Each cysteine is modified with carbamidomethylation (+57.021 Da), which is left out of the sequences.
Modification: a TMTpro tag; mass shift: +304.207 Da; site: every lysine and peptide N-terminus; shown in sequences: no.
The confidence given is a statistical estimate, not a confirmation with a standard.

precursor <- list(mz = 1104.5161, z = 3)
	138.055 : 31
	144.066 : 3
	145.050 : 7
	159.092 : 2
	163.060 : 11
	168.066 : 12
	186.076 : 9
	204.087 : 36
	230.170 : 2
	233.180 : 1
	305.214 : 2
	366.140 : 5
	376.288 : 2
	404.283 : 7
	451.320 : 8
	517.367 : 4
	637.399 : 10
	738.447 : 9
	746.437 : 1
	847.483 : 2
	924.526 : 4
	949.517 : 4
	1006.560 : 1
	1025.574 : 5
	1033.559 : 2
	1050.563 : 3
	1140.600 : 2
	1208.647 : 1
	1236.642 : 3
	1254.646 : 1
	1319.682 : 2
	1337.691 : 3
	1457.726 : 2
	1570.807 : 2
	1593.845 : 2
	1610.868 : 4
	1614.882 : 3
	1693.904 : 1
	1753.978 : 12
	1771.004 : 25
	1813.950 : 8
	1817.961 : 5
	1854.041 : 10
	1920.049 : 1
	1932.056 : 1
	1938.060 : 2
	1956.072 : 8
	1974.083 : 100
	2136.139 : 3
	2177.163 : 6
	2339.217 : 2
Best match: VIN[Glycan:HexNAc2Hex7]DTWTWK (0.90)
Theoretical neutral mass: 3310.5247 Da; Explained intensity: 75%; Bond coverage: 8 of 8; Organism: Rattus norvegicus; Observed mass: 3310.526 Da; Order not shown by the fragments: none
Explained peaks: 138.06 = ox HexNAc fragment, 144.07 = ox HexNAc fragment, 159.09 = imm W, 168.07 = ox HexNAc-2H2O, 186.08 = ox HexNAc-H2O, 204.09 = ox HexNAc, 305.21 = cleaved tag, 366.14 = ox HexHexNAc, 376.29 = a1, 404.28 = b1, 451.32 = y1, 517.37 = b2, 637.40 = y2, 738.45 = y3, 746.44 = b4, 847.48 = b5, 924.53 = y4, 1025.57 = y5, 1033.56 = b6, 1140.60 = y6, 1236.64 = y7-H2O, 1254.65 = y7, 1771.00 = Y0, 1974.08 = Y1, 2177.16 = Y2, 2339.22 = Y3

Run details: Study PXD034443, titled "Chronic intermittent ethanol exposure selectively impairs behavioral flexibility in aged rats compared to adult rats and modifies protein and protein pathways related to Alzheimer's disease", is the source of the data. The sample derives from Rattus norvegicus. Recorded for this sample: material: hippocampus; time: aged (70 weeks old at start); tmt mix: ethanol gavage and water gavage rats; fraction: 9. The digesting enzyme was trypsin. The instrument used was Q Exactive HF.